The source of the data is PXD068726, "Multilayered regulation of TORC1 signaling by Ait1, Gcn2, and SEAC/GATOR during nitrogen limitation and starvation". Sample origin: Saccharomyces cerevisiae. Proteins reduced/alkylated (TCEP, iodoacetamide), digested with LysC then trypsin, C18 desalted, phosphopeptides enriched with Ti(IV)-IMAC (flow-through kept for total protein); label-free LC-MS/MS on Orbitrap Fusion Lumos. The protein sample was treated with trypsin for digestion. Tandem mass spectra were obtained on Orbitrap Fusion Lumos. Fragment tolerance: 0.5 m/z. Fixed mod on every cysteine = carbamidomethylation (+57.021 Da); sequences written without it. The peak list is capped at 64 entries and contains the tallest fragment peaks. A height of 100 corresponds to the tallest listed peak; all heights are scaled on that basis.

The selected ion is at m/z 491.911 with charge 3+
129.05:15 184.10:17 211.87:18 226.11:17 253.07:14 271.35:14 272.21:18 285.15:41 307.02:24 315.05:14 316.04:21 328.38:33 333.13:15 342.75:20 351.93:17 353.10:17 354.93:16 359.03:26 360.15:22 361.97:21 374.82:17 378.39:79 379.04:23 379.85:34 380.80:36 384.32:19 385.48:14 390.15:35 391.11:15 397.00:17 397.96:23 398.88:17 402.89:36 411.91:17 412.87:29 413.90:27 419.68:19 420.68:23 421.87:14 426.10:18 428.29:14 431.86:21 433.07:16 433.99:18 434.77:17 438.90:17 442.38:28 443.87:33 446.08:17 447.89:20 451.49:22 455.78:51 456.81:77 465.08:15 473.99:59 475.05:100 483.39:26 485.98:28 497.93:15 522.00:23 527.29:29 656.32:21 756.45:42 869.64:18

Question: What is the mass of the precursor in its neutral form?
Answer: Neutral mass = 3 × (m/z − 1.00728) = 1472.711 Da.

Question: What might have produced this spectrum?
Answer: NNSTSTITQHSQR, very strong, 99%

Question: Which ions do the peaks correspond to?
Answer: y3+ at 390.15 | y4+ at 527.29 | y5++ at 328.38 | y6+ at 756.45 | y6++ at 379.04 | y7+ at 869.64 | b3+ at 316.04 | b9++ at 473.99 | y2-H2O+ at 285.15

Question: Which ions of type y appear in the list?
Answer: y3, y4, y5, y6 and y7.

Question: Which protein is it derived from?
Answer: CRE-binding bZIP protein SKO1 (SKO1, Q02100), residues 52 to 64.

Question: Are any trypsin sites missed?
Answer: There are none.